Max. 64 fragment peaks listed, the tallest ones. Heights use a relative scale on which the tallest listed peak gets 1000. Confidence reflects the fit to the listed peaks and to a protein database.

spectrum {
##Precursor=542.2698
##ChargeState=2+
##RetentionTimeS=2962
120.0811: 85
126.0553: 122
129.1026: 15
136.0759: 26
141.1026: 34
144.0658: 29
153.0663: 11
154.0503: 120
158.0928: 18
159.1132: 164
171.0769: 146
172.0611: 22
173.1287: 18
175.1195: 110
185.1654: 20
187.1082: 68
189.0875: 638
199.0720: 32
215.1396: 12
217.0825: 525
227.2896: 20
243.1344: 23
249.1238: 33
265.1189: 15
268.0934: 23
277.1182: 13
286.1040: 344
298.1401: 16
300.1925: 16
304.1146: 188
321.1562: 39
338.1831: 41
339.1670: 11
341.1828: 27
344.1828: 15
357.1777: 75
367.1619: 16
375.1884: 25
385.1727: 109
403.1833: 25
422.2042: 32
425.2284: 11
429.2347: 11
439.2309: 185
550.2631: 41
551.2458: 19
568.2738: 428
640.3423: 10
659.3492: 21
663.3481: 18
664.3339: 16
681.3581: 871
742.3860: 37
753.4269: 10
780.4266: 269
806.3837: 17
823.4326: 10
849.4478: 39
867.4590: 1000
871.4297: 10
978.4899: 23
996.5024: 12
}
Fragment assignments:
ion	m/z
y1 +R	175.1195
y2 +Y	338.1831
y3 +T	439.2309
y4 +E	568.2738
y5 +I	681.3581
y5++	341.1828
y6 +V	780.4266
y7 +S	867.4590
y8 +E	996.5024
b2 +SE	217.0825
b3 +S	304.1146
b4 +V	403.1833
y1-NH3	158.0928
y2-NH3	321.1562
y3-NH3	422.2042
y4-H2O	550.2631
y4-NH3	551.2458
y5-H2O	663.3481
y5-NH3	664.3339
y7-H2O	849.4478
y7-H2O++	425.2284
y8-H2O	978.4899
b2-H2O	199.0720
b3-H2O	286.1040
b4-H2O	385.1727
a2	189.0875
a4	375.1884
int SV-CO	159.1132
int SV	187.1082
int IE-CO	215.1396
int IE	243.1344
int TY	265.1189
int SVI	300.1925
int IET	344.1828
int ESVI	429.2347
imm Y	136.0759
Likeliest peptide: SESVIETYR
How sure: high, 99%
Formula: C46H74N12O18 | Intensity explained: 85% | Residues whose order the peaks leave open: none

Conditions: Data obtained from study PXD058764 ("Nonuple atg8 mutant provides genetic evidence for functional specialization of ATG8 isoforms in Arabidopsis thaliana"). Derived from Arabidopsis thaliana. The sample: strain: Col-0; material: seedlings, 7-day-old; extract: streptavidin pull-down of biotinylated proteins, on-bead trypsin digest. Digested with trypsin. Instrument = Orbitrap Exploris 480; fragmentation = HCD.